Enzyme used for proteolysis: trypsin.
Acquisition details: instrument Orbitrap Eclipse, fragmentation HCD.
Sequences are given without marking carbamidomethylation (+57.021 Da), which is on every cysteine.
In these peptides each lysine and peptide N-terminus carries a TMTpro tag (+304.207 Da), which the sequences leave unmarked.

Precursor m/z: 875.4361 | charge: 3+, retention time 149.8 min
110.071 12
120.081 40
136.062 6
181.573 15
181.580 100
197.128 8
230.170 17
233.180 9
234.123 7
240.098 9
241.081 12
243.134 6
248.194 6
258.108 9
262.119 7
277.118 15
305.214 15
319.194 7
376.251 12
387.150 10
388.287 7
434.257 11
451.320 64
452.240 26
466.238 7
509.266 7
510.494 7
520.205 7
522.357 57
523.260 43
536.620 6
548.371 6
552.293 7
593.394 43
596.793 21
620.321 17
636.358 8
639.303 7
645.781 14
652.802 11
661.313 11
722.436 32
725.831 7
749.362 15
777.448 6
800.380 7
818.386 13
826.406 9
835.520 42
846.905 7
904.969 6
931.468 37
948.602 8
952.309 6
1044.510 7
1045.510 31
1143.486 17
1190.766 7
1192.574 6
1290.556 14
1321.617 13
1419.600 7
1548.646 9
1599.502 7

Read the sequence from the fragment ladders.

Precursor m/z = 875.4361, charge = 3+, neutral mass = 2623.286 Da.

Starting from water plus a proton (19.018), the y series reads from the C-terminus:
y1 451.320: +432.302 = K(+304.21)
y2 522.357: +71.037 = A
y3 593.394: +71.037 = A
y4 722.436: +129.042 = E
y5 835.520: +113.084 = L/I
y6 948.602: +113.082 = L/I
Remaining mass between the last y ion and MH+: 1675.69 = unidentified residues

b series, N-terminal residue first, counted from a proton (1.007):
b1 434.257: +433.250 = E with the terminal +304.21
b? 620.321: +186.064 = possibly W, or A + D, or E + G
b? 749.362: +129.041 = E
b? 1143.486: +394.124 = unidentified residues
b? 1290.556: +147.070 = F
b? 1419.600: +129.044 = E
b? 1548.646: +129.046 = E

The complement of y 948.602 lies 128.05 from b 1548.646: Q

Sequence with mass gaps: E<gap 186.064>E<gap 394.124>FEEQLLEAAK. I and L are not distinguished.

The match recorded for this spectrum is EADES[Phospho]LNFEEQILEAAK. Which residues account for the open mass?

AD accounts for the 186.064 gap (calc. 186.064).
S[Phospho]LN accounts for the 394.124 gap (calc. 394.125).
Peptide mass: 2623.292 Da (calculated).

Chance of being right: 99%
Peak assignments:
- 120.081: Imm-F
- 234.123: internal NF-CO
- 240.098: internal EQ-H2O
- 243.134: internal LE
- 258.108: internal EQ
- 262.119: internal NF
- 277.118: internal FE
- 305.214: intact tag
- 387.150: internal EEQ
- 434.257: b1
- 451.320: y1
- 520.205: internal NFEE
- 522.357: y2
- 593.394: y3
- 620.321: b3
- 722.436: y4
- 749.362: b4
- 818.386: b5-H3PO4
- 835.520: y5
- 931.468: b6-H3PO4
- 948.602: y6
- 1045.510: b7-H3PO4
- 1143.486: b7
- 1192.574: b8-H3PO4
- 1290.556: b8
- 1321.617: b9-H3PO4
- 1419.600: b9
- 1548.646: b10